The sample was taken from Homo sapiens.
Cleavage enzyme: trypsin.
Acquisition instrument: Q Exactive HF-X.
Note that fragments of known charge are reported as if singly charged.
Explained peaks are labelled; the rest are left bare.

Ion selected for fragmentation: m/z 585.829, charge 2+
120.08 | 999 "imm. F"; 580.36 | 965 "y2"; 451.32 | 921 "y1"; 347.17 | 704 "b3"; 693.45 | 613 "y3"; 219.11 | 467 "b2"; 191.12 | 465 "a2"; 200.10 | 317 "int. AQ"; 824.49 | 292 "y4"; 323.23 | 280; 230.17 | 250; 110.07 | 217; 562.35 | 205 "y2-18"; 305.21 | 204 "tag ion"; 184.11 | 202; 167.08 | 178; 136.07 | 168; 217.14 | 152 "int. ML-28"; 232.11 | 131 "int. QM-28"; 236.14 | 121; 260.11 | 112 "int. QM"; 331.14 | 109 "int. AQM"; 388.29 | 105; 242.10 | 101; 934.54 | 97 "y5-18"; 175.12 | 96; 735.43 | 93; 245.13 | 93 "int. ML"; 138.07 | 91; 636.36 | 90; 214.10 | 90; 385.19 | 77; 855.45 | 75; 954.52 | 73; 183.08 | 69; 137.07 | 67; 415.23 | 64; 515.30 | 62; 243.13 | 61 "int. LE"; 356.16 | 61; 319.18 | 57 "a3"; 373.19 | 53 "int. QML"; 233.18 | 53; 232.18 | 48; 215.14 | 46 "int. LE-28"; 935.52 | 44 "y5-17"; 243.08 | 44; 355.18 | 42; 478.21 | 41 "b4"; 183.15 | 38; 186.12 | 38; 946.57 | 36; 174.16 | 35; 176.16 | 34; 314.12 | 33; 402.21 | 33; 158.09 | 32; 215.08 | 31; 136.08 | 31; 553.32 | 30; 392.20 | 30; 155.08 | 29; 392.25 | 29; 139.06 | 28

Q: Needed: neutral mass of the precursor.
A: M = (m/z − 1.00728) × 2 = 1169.643 Da.

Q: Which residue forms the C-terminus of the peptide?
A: K = lysine.

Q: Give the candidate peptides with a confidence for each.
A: FAQMLEK[+304.2071] (probable)

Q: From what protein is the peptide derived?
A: Isocitrate dehydrogenase [NADP], mitochondrial (IDH2, P48735), residues 394 to 400.